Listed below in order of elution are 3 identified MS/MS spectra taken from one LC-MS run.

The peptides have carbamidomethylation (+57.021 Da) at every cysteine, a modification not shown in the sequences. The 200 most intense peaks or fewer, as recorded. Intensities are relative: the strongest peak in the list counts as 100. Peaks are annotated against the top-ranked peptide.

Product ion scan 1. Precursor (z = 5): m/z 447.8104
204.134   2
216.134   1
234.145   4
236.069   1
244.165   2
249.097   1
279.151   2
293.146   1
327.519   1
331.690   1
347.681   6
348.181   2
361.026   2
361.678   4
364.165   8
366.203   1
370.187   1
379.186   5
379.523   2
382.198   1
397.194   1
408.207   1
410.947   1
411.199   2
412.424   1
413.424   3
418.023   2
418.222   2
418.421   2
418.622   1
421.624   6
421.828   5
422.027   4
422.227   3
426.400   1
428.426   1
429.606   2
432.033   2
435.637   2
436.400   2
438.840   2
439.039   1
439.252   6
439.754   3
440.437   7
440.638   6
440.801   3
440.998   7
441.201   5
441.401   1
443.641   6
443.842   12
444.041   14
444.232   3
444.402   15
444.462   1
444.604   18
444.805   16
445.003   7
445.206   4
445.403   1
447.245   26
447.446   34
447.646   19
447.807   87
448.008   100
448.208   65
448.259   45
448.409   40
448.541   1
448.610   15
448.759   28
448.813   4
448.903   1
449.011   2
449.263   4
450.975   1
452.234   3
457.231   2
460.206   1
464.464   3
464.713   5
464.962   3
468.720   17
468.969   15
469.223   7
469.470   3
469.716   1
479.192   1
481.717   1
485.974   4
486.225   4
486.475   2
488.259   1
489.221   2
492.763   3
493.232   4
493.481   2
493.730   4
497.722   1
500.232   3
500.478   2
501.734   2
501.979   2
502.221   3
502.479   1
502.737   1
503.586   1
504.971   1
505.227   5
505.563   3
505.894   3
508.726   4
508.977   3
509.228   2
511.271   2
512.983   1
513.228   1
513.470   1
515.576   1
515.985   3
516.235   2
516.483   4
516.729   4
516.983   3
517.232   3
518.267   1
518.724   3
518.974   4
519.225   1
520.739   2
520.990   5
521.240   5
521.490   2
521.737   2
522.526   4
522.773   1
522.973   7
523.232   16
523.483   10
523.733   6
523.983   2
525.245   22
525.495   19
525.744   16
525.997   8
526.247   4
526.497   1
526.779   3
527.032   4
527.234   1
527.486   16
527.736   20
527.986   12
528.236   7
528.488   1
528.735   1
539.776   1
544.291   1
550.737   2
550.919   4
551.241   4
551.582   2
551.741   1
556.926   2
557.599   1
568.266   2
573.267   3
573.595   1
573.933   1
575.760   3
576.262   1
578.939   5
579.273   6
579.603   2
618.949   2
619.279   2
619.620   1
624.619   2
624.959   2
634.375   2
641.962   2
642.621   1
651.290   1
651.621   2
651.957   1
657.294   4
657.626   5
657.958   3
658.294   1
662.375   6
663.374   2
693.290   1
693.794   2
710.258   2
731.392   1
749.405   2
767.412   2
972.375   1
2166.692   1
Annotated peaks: [(204.134, "y2"), (249.097, "b2-NH3"), (293.146, "b4++"), (361.678, "b5++"), (364.165, "y3"), (379.186, "b9+++"), (379.523, "b9+++ isotope"), (397.194, "b6++"), (422.227, "b3"), (444.402, "prec-NH3^5"), (444.604, "prec-NH3^5 isotope"), (444.805, "prec-NH3^5 2nd isotope"), (445.003, "prec-NH3^5 3rd isotope"), (447.807, "prec^5"), (448.008, "prec^5 isotope"), (448.208, "prec^5 2nd isotope"), (448.409, "prec^5 3rd isotope"), (457.231, "b11+++"), (479.192, "y4"), (481.717, "b8-NH3++"), (502.221, "y8++"), (505.227, "y13+++"), (505.563, "y13+++ isotope"), (505.894, "y13+++ 2nd isotope"), (550.737, "y9++"), (550.919, "y14+++"), (568.266, "b4-NH3"), (624.619, "b15+++"), (657.294, "y16+++"), (657.626, "y16+++ isotope"), (657.958, "y16+++ 2nd isotope"), (658.294, "y16+++ 3rd isotope"), (710.258, "y6")]
Putative peptide: HQRYHAGERPHRCADCGK
Match confidence: probable, 90%
Precursor error: +3.3 ppm
Explained intensity: 36%
Protein match: Zinc finger protein 316 (ZNF316, A6NFI3)
Stretches of unproven order: H1-Q2, G7-R9, C13-A14, G17-K18

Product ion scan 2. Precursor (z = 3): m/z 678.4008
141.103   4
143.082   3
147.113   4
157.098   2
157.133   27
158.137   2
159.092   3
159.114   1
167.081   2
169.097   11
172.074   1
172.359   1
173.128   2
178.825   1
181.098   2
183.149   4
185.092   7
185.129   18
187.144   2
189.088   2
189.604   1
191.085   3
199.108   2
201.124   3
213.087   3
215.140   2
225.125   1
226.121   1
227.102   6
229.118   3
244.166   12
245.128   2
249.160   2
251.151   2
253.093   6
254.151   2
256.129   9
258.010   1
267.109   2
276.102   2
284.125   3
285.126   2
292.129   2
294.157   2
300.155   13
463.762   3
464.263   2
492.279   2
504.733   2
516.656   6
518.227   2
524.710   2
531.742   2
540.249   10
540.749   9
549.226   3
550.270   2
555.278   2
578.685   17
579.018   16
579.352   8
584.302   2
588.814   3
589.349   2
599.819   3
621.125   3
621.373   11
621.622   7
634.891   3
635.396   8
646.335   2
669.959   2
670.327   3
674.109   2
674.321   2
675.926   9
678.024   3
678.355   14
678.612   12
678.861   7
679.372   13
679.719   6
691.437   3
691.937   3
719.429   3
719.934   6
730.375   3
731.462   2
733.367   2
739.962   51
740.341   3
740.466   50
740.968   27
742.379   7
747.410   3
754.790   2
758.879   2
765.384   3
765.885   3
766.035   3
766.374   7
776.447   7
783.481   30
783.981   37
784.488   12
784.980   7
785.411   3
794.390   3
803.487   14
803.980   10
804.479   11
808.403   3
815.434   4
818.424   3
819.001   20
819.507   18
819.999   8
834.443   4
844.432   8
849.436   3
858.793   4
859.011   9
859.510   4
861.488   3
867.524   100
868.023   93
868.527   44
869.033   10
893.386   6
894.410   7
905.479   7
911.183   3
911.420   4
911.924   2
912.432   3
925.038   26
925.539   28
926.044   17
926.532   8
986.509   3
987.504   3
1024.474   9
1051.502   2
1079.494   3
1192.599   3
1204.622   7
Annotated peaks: [(141.103, "internal PA-CO"), (143.082, "internal AA"), (147.113, "y1"), (157.098, "internal SP-CO"), (157.133, "a2"), (158.137, "a2 isotope"), (167.081, "internal SP-H2O"), (169.097, "internal PA"), (185.092, "internal SP"), (185.129, "b2"), (201.124, "internal LD-CO"), (213.087, "internal DP"), (229.118, "internal LD"), (256.129, "internal PAS"), (284.125, "internal DPA"), (300.155, "b3"), (555.278, "b6"), (578.685, "y17+++"), (579.018, "y17+++ isotope"), (579.352, "y17+++ 2nd isotope"), (634.891, "y12++"), (691.437, "y13++"), (691.937, "y13++ isotope"), (739.962, "y14++"), (740.466, "y14++ isotope"), (740.968, "y14++ 2nd isotope"), (747.410, "b8-H2O"), (783.481, "y15++"), (783.981, "y15++ isotope"), (784.488, "y15++ 2nd isotope"), (819.001, "y16++"), (819.507, "y16++ isotope"), (859.011, "y17-NH3++"), (859.510, "y17-NH3++ isotope"), (867.524, "y17++"), (868.023, "y17++ isotope"), (868.527, "y17++ 2nd isotope"), (869.033, "y17++ 3rd isotope"), (925.038, "y18++"), (925.539, "y18++ isotope"), (926.044, "y18++ 2nd isotope")]
Putative peptide: ALDPASPLGLALAARERALK
Match confidence: probable, 90%
Precursor error: +0.6 ppm
Explained intensity: 63%
Protein match: SH3 and multiple ankyrin repeat domains protein 1 (SHANK1, Q9Y566)
Stretches of unproven order: A1-L2, G9-L19

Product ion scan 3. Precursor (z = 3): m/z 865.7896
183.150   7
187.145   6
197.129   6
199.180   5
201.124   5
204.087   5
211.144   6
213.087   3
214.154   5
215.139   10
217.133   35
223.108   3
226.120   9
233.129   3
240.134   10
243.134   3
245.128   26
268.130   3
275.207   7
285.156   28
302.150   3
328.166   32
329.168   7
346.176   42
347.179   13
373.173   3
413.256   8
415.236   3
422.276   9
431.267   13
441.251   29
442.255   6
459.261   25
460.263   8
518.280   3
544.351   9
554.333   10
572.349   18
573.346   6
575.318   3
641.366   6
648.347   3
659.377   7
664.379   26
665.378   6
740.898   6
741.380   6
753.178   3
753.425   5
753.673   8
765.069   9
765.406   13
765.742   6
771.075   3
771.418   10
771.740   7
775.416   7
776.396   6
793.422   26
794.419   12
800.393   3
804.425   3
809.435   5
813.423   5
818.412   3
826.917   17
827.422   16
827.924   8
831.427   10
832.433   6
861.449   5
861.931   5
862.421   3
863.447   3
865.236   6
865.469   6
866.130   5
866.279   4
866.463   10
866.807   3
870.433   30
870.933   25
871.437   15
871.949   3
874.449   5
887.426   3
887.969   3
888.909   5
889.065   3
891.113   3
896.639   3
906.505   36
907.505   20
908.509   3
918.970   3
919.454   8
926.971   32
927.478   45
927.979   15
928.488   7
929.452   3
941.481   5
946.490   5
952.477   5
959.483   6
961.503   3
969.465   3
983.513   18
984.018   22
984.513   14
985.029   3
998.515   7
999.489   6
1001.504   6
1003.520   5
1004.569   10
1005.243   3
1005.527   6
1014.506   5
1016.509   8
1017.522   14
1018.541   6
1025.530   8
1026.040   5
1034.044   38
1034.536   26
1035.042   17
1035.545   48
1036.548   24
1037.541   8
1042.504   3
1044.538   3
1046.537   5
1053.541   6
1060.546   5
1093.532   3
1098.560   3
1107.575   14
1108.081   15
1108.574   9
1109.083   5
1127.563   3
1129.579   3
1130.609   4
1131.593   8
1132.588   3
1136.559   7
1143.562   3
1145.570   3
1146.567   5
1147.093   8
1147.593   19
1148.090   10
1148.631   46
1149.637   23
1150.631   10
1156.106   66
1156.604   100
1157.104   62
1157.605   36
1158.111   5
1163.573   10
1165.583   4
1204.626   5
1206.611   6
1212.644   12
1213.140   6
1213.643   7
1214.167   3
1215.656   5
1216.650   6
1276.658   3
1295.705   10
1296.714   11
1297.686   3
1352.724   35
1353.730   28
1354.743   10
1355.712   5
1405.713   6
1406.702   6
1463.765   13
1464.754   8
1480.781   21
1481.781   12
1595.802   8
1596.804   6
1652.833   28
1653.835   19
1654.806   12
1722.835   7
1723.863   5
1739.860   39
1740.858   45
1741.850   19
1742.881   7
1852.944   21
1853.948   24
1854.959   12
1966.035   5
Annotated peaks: [(183.150, "internal IP-CO"), (187.145, "internal TI-CO"), (197.129, "internal TI-H2O"), (201.124, "internal LS"), (211.144, "internal IP"), (215.139, "internal TI"), (217.133, "internal PF-CO"), (243.134, "internal LE"), (245.128, "internal PF"), (268.130, "b2-NH3"), (275.207, "y2"), (285.156, "b2"), (328.166, "internal PFT-H2O"), (329.168, "internal PFT-H2O isotope"), (346.176, "internal PFT"), (347.179, "internal PFT isotope"), (373.173, "internal LSGD"), (422.276, "y3"), (459.261, "internal IPFT"), (460.263, "internal IPFT isotope"), (518.280, "y8++"), (648.347, "y10++"), (659.377, "internal PFTILS"), (664.379, "y5"), (665.378, "y5 isotope"), (740.898, "y12++"), (771.075, "y20+++"), (775.416, "y6-H2O"), (776.396, "y6-NH3"), (793.422, "y6"), (794.419, "y6 isotope"), (818.412, "y14-NH3++"), (826.917, "y14++"), (827.422, "y14++ isotope"), (827.924, "y14++ 2nd isotope"), (861.931, "y15-NH3++"), (870.433, "y15++"), (870.933, "y15++ isotope"), (871.437, "y15++ 2nd isotope"), (906.505, "y7"), (907.505, "y7 isotope"), (908.509, "y7 2nd isotope"), (926.971, "y16++"), (927.478, "y16++ isotope"), (927.979, "y16++ 2nd isotope"), (928.488, "y16++ 3rd isotope"), (983.513, "y17++"), (984.018, "y17++ isotope"), (984.513, "y17++ 2nd isotope"), (1017.522, "y8-H2O"), (1025.530, "y18-NH3++"), (1026.040, "y18-NH3++ isotope"), (1034.044, "y18++"), (1035.545, "y8"), (1036.548, "y8 isotope"), (1098.560, "b10-NH3"), (1107.575, "y19++"), (1108.081, "y19++ isotope"), (1108.574, "y19++ 2nd isotope"), (1109.083, "y19++ 3rd isotope"), (1130.609, "y9-H2O"), (1131.593, "y9-NH3"), (1132.588, "y9-NH3 isotope"), (1147.093, "y20-H2O++"), (1147.593, "y20-NH3++"), (1148.090, "y20-NH3++ isotope"), (1148.631, "y9"), (1149.637, "y9 isotope"), (1150.631, "y9 2nd isotope"), (1156.106, "y20++"), (1156.604, "y20++ isotope"), (1157.104, "y20++ 2nd isotope"), (1157.605, "y20++ 3rd isotope"), (1212.644, "y21++"), (1213.140, "y21++ isotope"), (1213.643, "y21++ 2nd isotope"), (1295.705, "y10"), (1296.714, "y10 isotope"), (1352.724, "y11"), (1353.730, "y11 isotope"), (1354.743, "y11 2nd isotope"), (1463.765, "y12-NH3"), (1480.781, "y12"), (1481.781, "y12 isotope"), (1595.802, "y13"), (1596.804, "y13 isotope"), (1652.833, "y14"), (1653.835, "y14 isotope"), (1722.835, "y15-NH3"), (1739.860, "y15"), (1740.858, "y15 isotope"), (1741.850, "y15 2nd isotope"), (1852.944, "y16"), (1853.948, "y16 isotope"), (1854.959, "y16 2nd isotope"), (1966.035, "y17")]
Putative peptide: (+43.01)-QIPFTILSGDQGFLELENQFKK
Match confidence: confident, 99%
Precursor error: +3.4 ppm
Explained intensity: 73%
Protein match: E3 SUMO-protein ligase ZNF451 (ZNF451, Q9Y4E5)
Stretches of unproven order: N18-Q19

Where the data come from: The sample is from Homo sapiens. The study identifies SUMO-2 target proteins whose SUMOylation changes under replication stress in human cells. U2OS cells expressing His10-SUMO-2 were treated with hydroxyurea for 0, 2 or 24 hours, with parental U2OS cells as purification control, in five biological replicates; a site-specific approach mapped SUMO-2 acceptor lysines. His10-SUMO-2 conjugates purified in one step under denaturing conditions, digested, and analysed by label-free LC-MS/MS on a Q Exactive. Sample details: strain: U2OS; treatment: untreated; time: 0 h; extract: His10-SUMO-2 conjugate purification (denaturing). enzyme=trypsin. Ions fragmented via HCD.